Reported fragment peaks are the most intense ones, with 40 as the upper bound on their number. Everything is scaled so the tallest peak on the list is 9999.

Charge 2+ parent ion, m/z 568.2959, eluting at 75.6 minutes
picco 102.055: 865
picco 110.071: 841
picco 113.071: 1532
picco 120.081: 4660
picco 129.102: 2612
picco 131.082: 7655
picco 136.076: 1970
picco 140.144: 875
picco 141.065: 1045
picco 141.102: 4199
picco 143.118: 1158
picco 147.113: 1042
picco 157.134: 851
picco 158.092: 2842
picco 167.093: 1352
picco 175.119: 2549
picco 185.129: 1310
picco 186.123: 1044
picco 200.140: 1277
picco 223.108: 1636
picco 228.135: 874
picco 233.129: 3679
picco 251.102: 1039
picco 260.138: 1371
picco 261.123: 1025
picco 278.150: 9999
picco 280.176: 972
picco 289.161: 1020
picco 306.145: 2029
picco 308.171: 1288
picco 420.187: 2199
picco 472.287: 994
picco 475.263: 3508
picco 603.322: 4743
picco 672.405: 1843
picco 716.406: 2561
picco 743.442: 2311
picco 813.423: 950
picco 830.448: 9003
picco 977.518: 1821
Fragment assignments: 175.119 y1 | 289.161 y2 | 475.263 y4 | 603.322 y5 | 716.406 y6 | 830.448 y7 | 977.518 y8 | 306.145 b2 | 420.187 b3 | 158.092 y1-NH3 | 813.423 y7-NH3 | 131.082 a1 | 278.150 a2 | 200.140 int. NI-CO | 228.135 int. NI | 120.081 F immonium
Hits:
1) [+57.0215]-TFNIQSVNR, probability 0.75

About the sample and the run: This sample is of Homo sapiens origin. Tape-stripped stratum corneum; RapiGest extraction with sonication and heating, TCEP reduction, iodoacetamide alkylation, trypsin digestion, Oasis HLB desalting; label-free LC-MS/MS on Q Exactive. The digestion used trypsin. Peptides were fragmented with HCD and the spectra were recorded on Q Exactive.